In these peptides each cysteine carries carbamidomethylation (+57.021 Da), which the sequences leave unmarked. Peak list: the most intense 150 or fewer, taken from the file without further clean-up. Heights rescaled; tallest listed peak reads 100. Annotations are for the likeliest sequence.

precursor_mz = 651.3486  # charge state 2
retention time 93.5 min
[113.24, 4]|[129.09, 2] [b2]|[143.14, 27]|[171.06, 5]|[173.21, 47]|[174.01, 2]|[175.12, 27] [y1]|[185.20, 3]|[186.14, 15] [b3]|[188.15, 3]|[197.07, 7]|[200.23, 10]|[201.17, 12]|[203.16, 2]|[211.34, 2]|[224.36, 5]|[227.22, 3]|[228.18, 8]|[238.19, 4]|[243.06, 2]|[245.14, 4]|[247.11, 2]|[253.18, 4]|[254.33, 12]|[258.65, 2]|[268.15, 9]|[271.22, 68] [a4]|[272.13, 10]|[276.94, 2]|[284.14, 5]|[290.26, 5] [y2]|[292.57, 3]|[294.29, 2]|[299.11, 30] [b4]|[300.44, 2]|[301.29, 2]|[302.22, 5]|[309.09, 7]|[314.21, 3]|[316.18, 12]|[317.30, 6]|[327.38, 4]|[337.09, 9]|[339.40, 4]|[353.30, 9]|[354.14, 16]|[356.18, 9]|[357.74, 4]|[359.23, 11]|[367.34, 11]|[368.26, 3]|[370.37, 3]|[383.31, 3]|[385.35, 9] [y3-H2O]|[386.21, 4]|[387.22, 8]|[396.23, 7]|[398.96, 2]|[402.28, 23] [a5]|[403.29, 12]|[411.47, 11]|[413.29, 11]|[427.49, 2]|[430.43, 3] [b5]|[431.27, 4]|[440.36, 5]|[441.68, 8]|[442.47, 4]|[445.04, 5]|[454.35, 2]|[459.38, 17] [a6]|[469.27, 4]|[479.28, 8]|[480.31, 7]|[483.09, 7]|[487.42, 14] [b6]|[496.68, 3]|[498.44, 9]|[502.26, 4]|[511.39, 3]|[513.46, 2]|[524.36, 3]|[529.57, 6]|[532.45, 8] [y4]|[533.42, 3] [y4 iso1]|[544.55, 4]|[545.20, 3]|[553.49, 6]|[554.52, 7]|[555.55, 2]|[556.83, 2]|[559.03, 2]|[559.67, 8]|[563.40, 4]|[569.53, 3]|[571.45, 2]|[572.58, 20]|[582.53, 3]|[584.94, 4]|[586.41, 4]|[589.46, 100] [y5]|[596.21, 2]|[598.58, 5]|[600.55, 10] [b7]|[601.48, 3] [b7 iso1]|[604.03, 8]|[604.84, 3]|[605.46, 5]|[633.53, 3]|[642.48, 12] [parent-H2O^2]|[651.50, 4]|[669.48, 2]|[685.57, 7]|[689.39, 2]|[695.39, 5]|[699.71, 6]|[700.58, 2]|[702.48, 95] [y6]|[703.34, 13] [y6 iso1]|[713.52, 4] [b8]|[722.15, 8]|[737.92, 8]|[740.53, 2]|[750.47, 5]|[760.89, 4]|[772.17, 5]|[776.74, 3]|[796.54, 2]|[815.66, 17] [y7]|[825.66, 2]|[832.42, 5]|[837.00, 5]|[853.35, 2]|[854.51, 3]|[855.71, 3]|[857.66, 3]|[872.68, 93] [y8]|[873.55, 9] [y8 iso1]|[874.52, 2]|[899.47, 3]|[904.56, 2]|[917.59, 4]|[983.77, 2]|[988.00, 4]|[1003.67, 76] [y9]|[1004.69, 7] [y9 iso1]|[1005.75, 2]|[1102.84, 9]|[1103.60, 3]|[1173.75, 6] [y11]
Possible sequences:
- AGGIMGILGELDR, probability 99%
Mods: none; Chemical formula: C55H96N16O18S; Precursor error: +1.3 ppm; Bond coverage: 10 of 12; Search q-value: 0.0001; Protein's organism: Methylorubrum extorquens; Neutral mass: 1300.683 Da

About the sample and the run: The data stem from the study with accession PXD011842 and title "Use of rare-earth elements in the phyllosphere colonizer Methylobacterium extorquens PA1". The specimen is from Methylorubrum extorquens PA1. Conditions of this sample: strain: PA1; material: bacterial cells. Proteins were proteolysed with trypsin. Instrument: Orbitrap Fusion, HCD. MS2 resolution: low (0.5 m/z tolerance).